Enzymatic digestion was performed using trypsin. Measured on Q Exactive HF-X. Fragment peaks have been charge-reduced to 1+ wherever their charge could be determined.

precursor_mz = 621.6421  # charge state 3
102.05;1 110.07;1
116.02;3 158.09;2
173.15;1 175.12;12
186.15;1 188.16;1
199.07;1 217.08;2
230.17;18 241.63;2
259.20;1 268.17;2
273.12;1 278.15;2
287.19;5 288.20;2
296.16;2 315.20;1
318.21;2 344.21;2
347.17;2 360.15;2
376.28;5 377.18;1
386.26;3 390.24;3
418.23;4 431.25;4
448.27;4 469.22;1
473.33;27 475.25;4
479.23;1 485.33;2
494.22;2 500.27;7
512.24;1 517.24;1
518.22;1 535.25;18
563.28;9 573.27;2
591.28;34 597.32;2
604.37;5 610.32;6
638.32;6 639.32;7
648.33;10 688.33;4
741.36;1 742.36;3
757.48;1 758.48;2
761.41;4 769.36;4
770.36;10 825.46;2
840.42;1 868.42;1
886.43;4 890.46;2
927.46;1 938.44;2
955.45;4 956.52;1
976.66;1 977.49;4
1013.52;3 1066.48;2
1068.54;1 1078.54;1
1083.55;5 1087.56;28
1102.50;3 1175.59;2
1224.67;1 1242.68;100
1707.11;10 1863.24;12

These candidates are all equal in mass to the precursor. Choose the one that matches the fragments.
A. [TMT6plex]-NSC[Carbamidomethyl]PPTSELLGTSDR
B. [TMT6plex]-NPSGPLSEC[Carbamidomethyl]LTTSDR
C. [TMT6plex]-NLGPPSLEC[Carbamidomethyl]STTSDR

Chosen: A ([TMT6plex]-NSC[Carbamidomethyl]PPTSELLGTSDR).

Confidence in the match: 0.99
Matched peaks:
102.05  immonium E
158.09  y(1)-NH3
175.12  y(1)
230.17  whole tag
273.12  y(2)-NH3
278.15  internal PPT-H2O
296.16  internal PPT
344.21  b(1)
360.15  y(3)-NH3
377.18  y(3)
431.25  b(2)
512.24  internal PPTSE
517.24  y(5)-H2O
518.22  y(5)-NH3
535.25  y(5)
563.28  a(3)
573.27  b(3)-H2O
591.28  b(3)
648.33  y(6)
688.33  b(4)
761.41  y(7)
868.42  b(6)-H2O
886.43  b(6)
890.46  y(8)
955.45  b(7)-H2O
977.49  y(9)
1078.54  y(10)
1102.50  b(8)
1175.59  y(11)